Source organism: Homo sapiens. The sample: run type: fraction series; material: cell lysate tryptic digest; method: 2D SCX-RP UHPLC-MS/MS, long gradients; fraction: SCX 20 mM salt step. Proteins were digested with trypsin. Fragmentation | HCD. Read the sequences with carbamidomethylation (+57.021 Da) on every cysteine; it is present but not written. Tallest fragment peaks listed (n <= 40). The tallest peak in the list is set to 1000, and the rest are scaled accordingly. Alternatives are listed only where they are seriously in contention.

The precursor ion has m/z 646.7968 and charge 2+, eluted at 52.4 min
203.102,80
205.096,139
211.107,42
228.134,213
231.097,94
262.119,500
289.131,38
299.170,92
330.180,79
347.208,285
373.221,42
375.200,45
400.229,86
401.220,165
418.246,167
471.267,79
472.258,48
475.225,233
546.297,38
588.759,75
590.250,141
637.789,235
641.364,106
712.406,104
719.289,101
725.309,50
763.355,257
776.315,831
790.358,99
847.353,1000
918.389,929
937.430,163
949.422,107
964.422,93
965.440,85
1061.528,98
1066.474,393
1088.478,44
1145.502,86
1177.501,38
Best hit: FGGLAAGEDN(deam)GQR
P(correct): 80%
Other contenders: FGGLAAGEDNGQ(deam)R (20%)
Source protein: Alkyldihydroxyacetonephosphate synthase, peroxisomal (AGPS, O00116) | Residues: 491-503 | Organism: Homo sapiens | Measured neutral mass: 1291.579 Da
Identified fragments (best match): 475.225 -> y4+; 590.250 -> y5+ +D; 719.289 -> y6+ +E; 776.315 -> y7+ +G; 847.353 -> y8+ +A; 918.389 -> y9+ +A; 1088.478 -> y11+ +GL; 1145.502 -> y12+ +G; 205.096 -> b2+ +FG; 262.119 -> b3+ +G; 375.200 -> b4+ +L; 347.208 -> a4+; 637.789 -> prec-H2O++; 228.134 -> int GGL; 299.170 -> int GGLA